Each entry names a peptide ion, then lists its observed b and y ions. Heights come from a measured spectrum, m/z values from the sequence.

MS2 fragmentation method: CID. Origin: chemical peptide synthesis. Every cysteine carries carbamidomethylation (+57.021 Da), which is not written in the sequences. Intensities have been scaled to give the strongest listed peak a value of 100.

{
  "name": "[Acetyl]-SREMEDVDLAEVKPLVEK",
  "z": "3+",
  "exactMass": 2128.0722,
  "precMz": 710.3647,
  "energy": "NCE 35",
  "peakList": {"276.155": [5, "y2"],"286.151": [2, "b2"],"357.231": [2, "y6++"],"375.224": [4, "y3"],"395.655": [1, "b6++"],"406.766": [6, "y7++"],"415.194": [2, "b3"],"445.190": [8, "b7++"],"471.287": [2, "y8++"],"488.308": [3, "y4"],"502.703": [3, "b8++"],"506.806": [16, "y9++"],"546.234": [8, "b4"],"559.245": [11, "b9++"],"563.348": [28, "y10++"],"585.361": [55, "y5"],"594.764": [10, "b10++"],"620.861": [4, "y11++"],"659.285": [7, "b11++"],"670.395": [18, "y12++"],"675.277": [13, "b5"],"713.456": [2, "y6"],"727.909": [3, "y13++"],"790.304": [42, "b6"],"792.430": [4, "y14++"],"812.524": [32, "y7"],"821.393": [2, "b14++"],"857.950": [4, "y15++"],"877.935": [3, "b15++"],"889.372": [19, "b7"],"922.471": [4, "y16++"],"927.469": [1, "b16++"],"941.567": [35, "y8"],"991.991": [10, "b17++"],"1000.522": [4, "y17++"],"1004.399": [100, "b8"],"1012.604": [27, "y9"],"1117.483": [26, "b9"],"1125.688": [2, "y10"],"1188.520": [20, "b10"],"1240.715": [2, "y11"],"1317.563": [21, "b11"],"1416.631": [20, "b12"],"1544.726": [2, "b13"]}
}

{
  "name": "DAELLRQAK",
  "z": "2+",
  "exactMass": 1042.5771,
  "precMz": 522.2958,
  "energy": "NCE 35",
  "peakList": {"187.071": [12, "b2"],"218.150": [8, "y2"],"308.200": [2, "y5++"],"316.114": [20, "b3"],"346.208": [8, "y3"],"349.695": [5, "b6++"],"364.742": [23, "y6++"],"413.725": [8, "b7++"],"429.198": [47, "b4"],"449.243": [9, "b8++"],"464.782": [100, "y8++"],"502.310": [45, "y4"],"542.282": [3, "b5"],"615.394": [36, "y5"],"698.383": [19, "b6"],"728.478": [25, "y6"],"826.442": [13, "b7"],"857.520": [7, "y7"],"897.479": [31, "b8"]}
}

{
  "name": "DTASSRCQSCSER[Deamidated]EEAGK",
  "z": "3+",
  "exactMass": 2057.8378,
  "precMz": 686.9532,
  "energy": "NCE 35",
  "peakList": {"204.134": [4, "y2"],"217.082": [6, "b2"],"275.171": [7, "y3"],"288.119": [4, "b3"],"375.151": [5, "b4"],"389.661": [5, "b7++"],"404.214": [8, "y4"],"410.196": [1, "y7++"],"453.712": [14, "y8++"],"462.183": [3, "b5"],"497.206": [8, "b9++"],"533.257": [27, "y5"],"577.222": [20, "b10++"],"618.284": [9, "b6"],"620.738": [19, "b11++"],"641.272": [17, "y11++"],"721.288": [11, "y12++"],"763.802": [14, "b13++"],"778.315": [4, "b7"],"799.338": [10, "y13++"],"819.384": [17, "y7"],"828.323": [6, "b14++"],"842.854": [20, "y14++"],"886.370": [97, "y15++"],"892.844": [12, "b15++"],"906.416": [33, "y8"],"921.889": [100, "y16++"],"928.363": [28, "b16++"],"956.873": [10, "b17++"],"972.413": [1, "y17++"],"993.405": [10, "b9"],"1066.447": [6, "y9"],"1153.479": [7, "y10"]}
}

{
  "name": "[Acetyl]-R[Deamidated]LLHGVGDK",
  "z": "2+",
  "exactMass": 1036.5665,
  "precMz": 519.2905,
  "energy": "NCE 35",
  "peakList": {"200.103": [20, "b1"],"262.140": [2, "y2"],"306.659": [8, "y6++"],"313.187": [17, "b2"],"319.161": [9, "y3"],"363.201": [4, "y7++"],"418.230": [3, "y4"],"419.743": [100, "y8++"],"426.271": [4, "b3"],"475.251": [28, "y5"],"563.330": [11, "b4"],"612.310": [39, "y6"],"620.352": [3, "b5"],"719.420": [8, "b6"],"725.394": [36, "y7"],"776.441": [2, "b7"],"838.478": [78, "y8"],"891.468": [9, "b8"]}
}

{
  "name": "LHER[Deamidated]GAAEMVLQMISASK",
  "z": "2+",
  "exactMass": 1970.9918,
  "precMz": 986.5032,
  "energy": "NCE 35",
  "peakList": {"305.182": [3, "y3"],"380.193": [14, "b3"],"392.214": [13, "y4"],"505.298": [5, "y5"],"537.278": [4, "b4"],"636.339": [11, "y6"],"665.337": [3, "b6"],"734.358": [4, "b13++"],"736.374": [11, "b7"],"764.397": [17, "y7"],"790.900": [2, "b14++"],"834.416": [1, "b15++"],"861.432": [5, "y16++"],"865.416": [10, "b8"],"869.934": [2, "b16++"],"877.481": [31, "y8"],"913.450": [8, "b17++"],"929.961": [9, "y17++"],"976.550": [17, "y9"],"996.457": [2, "b9"],"1095.525": [11, "b10"],"1107.590": [24, "y10"],"1208.609": [9, "b11"],"1236.633": [23, "y11"],"1307.670": [29, "y12"],"1336.668": [7, "b12"],"1378.707": [7, "y13"],"1435.728": [100, "y14"],"1467.708": [4, "b13"],"1580.792": [11, "b14"],"1592.813": [9, "y15"],"1667.824": [2, "b15"],"1721.856": [17, "y16"],"1738.861": [2, "b16"]}
}

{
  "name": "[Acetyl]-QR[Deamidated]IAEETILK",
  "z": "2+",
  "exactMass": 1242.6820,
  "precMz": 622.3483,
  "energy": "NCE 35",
  "peakList": {"260.197": [22, "y2"],"328.162": [7, "b2"],"373.281": [5, "y3"],"436.211": [8, "b7++"],"441.246": [2, "b3"],"458.771": [2, "y8++"],"474.329": [25, "y4"],"492.753": [1, "b8++"],"512.283": [8, "b4"],"537.314": [34, "y9++"],"549.295": [2, "b9++"],"603.371": [20, "y5"],"641.325": [25, "b5"],"732.414": [5, "y6"],"770.368": [37, "b6"],"803.451": [9, "y7"],"871.416": [41, "b7"],"916.535": [11, "y8"],"984.500": [100, "b8"],"1097.584": [74, "b9"]}
}

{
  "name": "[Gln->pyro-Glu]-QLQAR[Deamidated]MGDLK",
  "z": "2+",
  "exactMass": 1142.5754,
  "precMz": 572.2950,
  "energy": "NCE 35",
  "peakList": {"225.123": [1, "b2"],"260.197": [8, "y2"],"353.182": [33, "b3"],"375.224": [6, "y3"],"396.208": [2, "y7++"],"424.219": [22, "b4"],"432.245": [36, "y4"],"442.700": [1, "b8++"],"460.237": [8, "y8++"],"563.286": [100, "y5"],"581.304": [7, "b5"],"712.345": [15, "b6"],"720.371": [12, "y6"],"769.366": [4, "b7"],"791.408": [13, "y7"],"884.393": [8, "b8"],"997.477": [8, "b9"]}
}